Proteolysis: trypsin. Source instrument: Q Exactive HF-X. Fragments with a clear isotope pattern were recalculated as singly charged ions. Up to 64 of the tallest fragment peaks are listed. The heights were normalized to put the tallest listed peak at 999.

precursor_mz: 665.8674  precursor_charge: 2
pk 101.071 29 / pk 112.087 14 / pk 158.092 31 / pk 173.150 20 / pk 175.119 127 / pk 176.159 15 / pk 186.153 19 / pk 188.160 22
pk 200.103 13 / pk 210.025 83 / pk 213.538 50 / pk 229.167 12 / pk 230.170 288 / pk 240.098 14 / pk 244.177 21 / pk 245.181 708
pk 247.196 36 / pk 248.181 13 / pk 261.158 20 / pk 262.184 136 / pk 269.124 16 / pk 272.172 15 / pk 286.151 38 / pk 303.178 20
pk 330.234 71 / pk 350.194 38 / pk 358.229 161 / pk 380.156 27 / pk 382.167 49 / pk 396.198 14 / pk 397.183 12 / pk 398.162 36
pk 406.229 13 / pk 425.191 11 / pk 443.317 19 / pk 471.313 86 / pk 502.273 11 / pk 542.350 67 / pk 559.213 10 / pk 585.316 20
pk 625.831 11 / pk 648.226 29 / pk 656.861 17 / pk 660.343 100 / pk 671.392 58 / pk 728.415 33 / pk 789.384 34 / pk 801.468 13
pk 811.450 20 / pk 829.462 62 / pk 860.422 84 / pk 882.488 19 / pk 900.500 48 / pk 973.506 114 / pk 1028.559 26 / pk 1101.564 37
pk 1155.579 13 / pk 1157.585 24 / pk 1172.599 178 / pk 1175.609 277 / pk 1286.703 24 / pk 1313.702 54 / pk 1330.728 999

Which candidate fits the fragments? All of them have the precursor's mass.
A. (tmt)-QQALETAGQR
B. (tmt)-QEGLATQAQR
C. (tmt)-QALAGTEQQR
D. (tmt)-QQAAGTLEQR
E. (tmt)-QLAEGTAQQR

Best fit: E
How many b and y ions match? 6 for A, 8 for B, 8 for C, 5 for D and 15 for E.

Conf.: very high
Matched peaks: {"175.119": "y1 +R", "303.178": "y2 +Q", "502.273": "y4 +AQ", "660.343": "y6 +GT", "789.384": "y7 +E", "860.422": "y8 +A", "973.506": "y9 +L", "358.229": "b1 +(tmt)-Q", "471.313": "b2 +L", "542.350": "b3 +A", "671.392": "b4 +E", "728.415": "b5 +G", "829.462": "b6 +T", "900.500": "b7 +A", "1028.559": "b8 +Q", "158.092": "y1-NH3", "286.151": "y2-NH3", "585.316": "y5-H2O", "811.450": "b6-H2O", "882.488": "b7-H2O", "330.234": "a1", "443.317": "a2", "801.468": "a6", "656.861": "precursor-H2O 2+", "1330.728": "precursor", "101.071": "immonium Q", "112.087": "immonium R-NH3", "230.170": "cleaved tag"}